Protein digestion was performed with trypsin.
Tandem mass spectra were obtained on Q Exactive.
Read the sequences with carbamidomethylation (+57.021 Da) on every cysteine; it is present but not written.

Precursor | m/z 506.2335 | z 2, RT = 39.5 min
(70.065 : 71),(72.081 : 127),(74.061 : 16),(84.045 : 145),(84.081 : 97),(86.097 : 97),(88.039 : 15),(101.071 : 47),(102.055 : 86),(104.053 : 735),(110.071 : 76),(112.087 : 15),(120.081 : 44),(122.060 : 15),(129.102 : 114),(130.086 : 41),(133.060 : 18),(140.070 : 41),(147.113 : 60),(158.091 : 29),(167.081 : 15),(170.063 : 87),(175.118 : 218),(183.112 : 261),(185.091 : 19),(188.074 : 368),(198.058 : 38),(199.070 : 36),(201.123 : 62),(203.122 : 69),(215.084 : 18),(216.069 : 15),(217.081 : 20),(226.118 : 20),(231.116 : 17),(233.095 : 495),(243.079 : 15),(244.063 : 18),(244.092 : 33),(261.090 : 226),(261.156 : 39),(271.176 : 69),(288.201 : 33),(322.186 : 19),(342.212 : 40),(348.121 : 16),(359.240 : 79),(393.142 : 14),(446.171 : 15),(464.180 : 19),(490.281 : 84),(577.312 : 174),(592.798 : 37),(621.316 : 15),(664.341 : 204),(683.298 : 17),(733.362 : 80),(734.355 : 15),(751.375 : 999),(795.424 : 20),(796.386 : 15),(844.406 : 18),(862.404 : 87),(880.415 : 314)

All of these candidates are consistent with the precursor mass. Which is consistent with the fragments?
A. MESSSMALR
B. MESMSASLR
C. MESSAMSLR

Answer: A (MESSSMALR). Matched b and y ions per candidate: 10 for A, 7 for B and 8 for C.

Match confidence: very high, 99%
Peak assignments:
* 84.045 = imm(E-H2O)
* 86.097 = imm(L/I)
* 102.055 = imm(E)
* 104.053 = imm(M)
* 112.087 = imm(R-NH3)
* 158.091 = y1-NH3+
* 175.118 = y1+
* 199.070 = internal ES-H2O
* 217.081 = internal ES
* 233.095 = a2+
* 243.079 = b2-H2O+
* 261.090 = b2+
* 271.176 = y2-NH3+
* 288.201 = y2+
* 342.212 = y3-NH3+
* 348.121 = b3+
* 359.240 = y3+
* 393.142 = internal SSSM
* 490.281 = y4+
* 577.312 = y5+
* 664.341 = y6+
* 733.362 = y7-H2O+
* 734.355 = y7-NH3+
* 751.375 = y7+
* 862.404 = y8-H2O+
* 880.415 = y8+